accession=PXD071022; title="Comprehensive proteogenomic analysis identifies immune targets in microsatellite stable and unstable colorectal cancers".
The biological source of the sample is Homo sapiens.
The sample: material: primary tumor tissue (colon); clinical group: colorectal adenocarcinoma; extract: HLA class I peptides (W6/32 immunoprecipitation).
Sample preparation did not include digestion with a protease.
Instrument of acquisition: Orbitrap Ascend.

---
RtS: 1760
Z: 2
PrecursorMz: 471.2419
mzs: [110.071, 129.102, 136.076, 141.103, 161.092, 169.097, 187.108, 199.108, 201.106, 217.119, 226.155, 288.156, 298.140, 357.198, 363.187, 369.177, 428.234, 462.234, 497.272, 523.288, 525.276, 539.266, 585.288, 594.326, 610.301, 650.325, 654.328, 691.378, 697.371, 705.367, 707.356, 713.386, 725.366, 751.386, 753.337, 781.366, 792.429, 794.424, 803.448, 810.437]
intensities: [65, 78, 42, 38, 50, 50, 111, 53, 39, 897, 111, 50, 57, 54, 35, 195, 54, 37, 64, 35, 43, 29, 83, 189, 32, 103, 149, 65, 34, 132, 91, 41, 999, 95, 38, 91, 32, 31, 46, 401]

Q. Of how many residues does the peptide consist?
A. Number of residues: 9.

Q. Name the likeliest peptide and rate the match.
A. MPKPAEAPT
Reliability: confident

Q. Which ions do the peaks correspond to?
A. 217.119 (y_2 +PT), 288.156 (y_3 +A), 585.288 (y_6 +PAE), 713.386 (y_7 +K), 810.437 (y_8 +P), 357.198 (b_3 +MPK), 654.328 (b_6 +PAE), 725.366 (b_7 +A), 363.187 (b_7 2+), 199.108 (y_2-H2O), 792.429 (y_8-H2O), 707.356 (b_7-H2O), 201.106 (a_2), 697.371 (a_7), 462.234 (parent-H2O 2+), 141.103 (int(PA-CO)), 169.097 (int(PA)), 226.155 (int(PK)), 298.140 (int(PAE)), 369.177 (int(PAEA)), 523.288 (int(PKPAE)), 594.326 (int(PKPAEA))

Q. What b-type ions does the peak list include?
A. b3, b6 and b7.

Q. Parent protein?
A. Septin-9 (SEPTIN9, Q9UHD8), residues 192 to 200.